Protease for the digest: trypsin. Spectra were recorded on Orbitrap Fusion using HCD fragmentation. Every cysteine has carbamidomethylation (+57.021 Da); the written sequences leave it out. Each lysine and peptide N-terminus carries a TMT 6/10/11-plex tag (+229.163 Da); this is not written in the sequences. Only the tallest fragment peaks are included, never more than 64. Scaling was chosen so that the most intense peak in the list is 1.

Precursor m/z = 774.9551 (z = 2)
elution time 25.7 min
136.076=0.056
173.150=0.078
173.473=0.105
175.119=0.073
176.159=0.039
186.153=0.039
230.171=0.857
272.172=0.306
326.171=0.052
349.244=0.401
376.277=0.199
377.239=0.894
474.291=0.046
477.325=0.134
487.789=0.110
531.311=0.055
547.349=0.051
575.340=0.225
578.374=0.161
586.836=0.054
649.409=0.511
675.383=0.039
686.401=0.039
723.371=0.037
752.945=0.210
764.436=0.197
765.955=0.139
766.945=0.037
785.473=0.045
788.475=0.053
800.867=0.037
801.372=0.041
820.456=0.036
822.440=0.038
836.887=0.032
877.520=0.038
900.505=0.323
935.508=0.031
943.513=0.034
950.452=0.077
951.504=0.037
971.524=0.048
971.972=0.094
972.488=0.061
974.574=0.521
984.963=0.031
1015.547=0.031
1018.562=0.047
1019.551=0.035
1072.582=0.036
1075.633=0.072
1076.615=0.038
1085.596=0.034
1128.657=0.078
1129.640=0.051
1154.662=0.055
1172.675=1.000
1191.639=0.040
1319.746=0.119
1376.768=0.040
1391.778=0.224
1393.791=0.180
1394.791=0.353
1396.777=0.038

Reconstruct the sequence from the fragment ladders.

With a charge of 2+, the precursor at m/z 774.9551 amounts to 1547.896 Da as a neutral molecule.

Stepping through the y ions from the C-terminus, beginning from water plus a proton (19.018):
y1 376.277: +357.259 = K(+229.16)
y2 477.325: +101.048 = T
y3 578.374: +101.049 = T
y4 649.409: +71.035 = A
y5 764.436: +115.027 = D
y6 877.520: +113.084 = L/I
y7 974.574: +97.054 = P
y9 1172.675: +198.101 = a gap that may be P + T (this step gives no order)
Last y -> MH+ (whole peptide): 376.23 = F with the terminal +229.16

b series | from N-terminus | start H+ (1.007):
b1 377.239: +376.232 = F with the terminal +229.16
b2 474.291: +97.052 = P
b3 575.340: +101.049 = T
b5 785.473: +210.133 = a gap that may be L/I + P (this step gives no order)
b6 900.505: +115.032 = D
b8 1072.582: +172.077 = a gap that may be A + T (this step gives no order)
End of the b ladder to MH+ - H2O: 458.31 = a gap that may be K(+229.16) + T (this step gives no order)

Calculated mass 1547.896 Da; matched peptide FPTPLDATTK. The mass differences alone cannot distinguish L from I.

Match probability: 0.99
Interpreted peaks: y1 at 376.277; y2 at 477.325; y3 at 578.374; y4 at 649.409; y5 at 764.436; y6 at 877.520; y7 at 974.574; y7++ at 487.789; y9 at 1172.675; y9++ at 586.836; b1 at 377.239; b2 at 474.291; b3 at 575.340; b5 at 785.473; b6 at 900.505; b8 at 1072.582; y9-H2O at 1154.662; a1 at 349.244; a3 at 547.349; precursor-H2O++ at 765.955; internal-PLD at 326.171; intact tag at 230.171